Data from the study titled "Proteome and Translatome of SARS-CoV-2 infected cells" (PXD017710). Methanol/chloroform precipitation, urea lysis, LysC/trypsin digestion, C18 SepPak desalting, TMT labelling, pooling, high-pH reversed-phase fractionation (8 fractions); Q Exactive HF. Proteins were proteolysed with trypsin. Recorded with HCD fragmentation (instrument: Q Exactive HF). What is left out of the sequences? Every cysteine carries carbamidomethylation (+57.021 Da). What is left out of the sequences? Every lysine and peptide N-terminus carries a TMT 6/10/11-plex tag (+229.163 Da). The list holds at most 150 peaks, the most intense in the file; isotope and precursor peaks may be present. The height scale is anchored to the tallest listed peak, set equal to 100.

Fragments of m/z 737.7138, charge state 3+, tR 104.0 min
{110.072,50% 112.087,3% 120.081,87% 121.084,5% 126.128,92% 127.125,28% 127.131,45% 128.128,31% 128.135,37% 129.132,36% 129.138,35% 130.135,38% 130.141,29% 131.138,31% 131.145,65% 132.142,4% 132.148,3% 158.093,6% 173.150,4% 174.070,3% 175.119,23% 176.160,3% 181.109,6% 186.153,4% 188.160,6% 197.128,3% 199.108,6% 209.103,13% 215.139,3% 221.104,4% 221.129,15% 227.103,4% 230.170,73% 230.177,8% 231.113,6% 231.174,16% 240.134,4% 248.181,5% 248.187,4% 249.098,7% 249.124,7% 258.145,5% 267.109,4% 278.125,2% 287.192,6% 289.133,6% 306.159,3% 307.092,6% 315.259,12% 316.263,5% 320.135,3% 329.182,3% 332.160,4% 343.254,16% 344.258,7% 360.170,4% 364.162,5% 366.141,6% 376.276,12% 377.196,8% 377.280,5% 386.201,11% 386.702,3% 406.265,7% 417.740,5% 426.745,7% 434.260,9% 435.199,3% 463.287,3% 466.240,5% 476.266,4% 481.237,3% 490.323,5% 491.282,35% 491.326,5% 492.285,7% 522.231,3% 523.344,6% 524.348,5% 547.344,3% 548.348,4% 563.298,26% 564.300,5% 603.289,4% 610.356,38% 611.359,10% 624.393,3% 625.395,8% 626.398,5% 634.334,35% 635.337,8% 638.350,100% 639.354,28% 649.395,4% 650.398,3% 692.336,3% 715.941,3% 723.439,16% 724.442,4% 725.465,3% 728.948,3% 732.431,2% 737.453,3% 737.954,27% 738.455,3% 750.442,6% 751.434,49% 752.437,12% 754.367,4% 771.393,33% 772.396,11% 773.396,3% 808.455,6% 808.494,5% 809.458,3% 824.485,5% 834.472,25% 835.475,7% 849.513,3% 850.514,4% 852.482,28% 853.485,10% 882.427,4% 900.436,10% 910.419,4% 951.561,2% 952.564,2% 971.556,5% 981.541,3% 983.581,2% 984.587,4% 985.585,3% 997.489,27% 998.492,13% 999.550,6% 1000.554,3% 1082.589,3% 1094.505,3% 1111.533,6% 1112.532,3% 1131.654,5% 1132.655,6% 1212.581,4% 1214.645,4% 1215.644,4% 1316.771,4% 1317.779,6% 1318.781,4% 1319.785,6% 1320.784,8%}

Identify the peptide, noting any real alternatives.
{"GFGFITFTNPEHASVAMR": "99%"}

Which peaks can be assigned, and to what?
110.072,imm. H
112.087,imm. R-NH3
120.081,imm. F
121.084,imm. F iso1
126.128,reporter ion
127.125,reporter ion
127.131,reporter ion
128.128,reporter ion
128.135,reporter ion
129.132,reporter ion
129.138,reporter ion
130.135,reporter ion
130.141,reporter ion
131.138,reporter ion
131.145,reporter ion
132.142,reporter ion iso1
132.148,reporter ion iso1
158.093,y(1)-NH3
175.119,y(1)
181.109,int. HA-CO
197.128,int. IT-H2O
199.108,int. PE-CO
209.103,int. HA
215.139,int. IT
221.129,int. TF-CO
227.103,int. PE
230.170,intact tag
231.113,int. TF-H2O
231.174,intact tag iso1
240.134,int. ASV-H2O
249.098,int. EH-H2O
249.124,int. TF
258.145,int. ASV
267.109,int. EH
287.192,b(1)
289.133,y(2)-NH3
306.159,y(2)
329.182,int. ASVA
360.170,y(3)-NH3
364.162,int. PEH
377.196,y(3)
386.201,y(7)++
386.702,y(7)++ iso1
406.265,a(2)
434.260,b(2)
435.199,int. PEHA
463.287,a(3)
476.266,y(4)
491.282,b(3)
492.285,b(3) iso1
522.231,int. PEHAS
563.298,y(5)
564.300,y(5) iso1
610.356,a(4)
611.359,a(4) iso1
634.334,y(6)
635.337,y(6) iso1
638.350,b(4)
639.354,b(4) iso1
723.439,a(5)
724.442,a(5) iso1
751.434,b(5)
752.437,b(5) iso1
754.367,y(7)-NH3
771.393,y(7)
772.396,y(7) iso1
773.396,y(7) iso2
824.485,a(6)
834.472,b(6)-H2O
835.475,b(6)-H2O iso1
852.482,b(6)
853.485,b(6) iso1
882.427,y(8)-H2O
900.436,y(8)
971.556,a(7)
981.541,b(7)-H2O
997.489,y(9)
998.492,y(9) iso1
999.550,b(7)
1000.554,b(7) iso1
1082.589,b(8)-H2O
1094.505,y(10)-NH3
1111.533,y(10)
1112.532,y(10) iso1
1212.581,y(11)
1214.645,b(9)
1215.644,b(9) iso1

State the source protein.
RNA-binding protein 3 (RBM3, P98179), residues 48 to 65.

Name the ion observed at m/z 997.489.
m/z 997.489 represents y(9), namely the last 9 residues (PEHASVAMR), charge 1+.

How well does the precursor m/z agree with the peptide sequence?
The mass error is +2.3 ppm, as the calculated m/z is 737.7121.

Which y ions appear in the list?
y1, y2, y3, y4, y5, y6, y7, y8, y9, y10 and y11.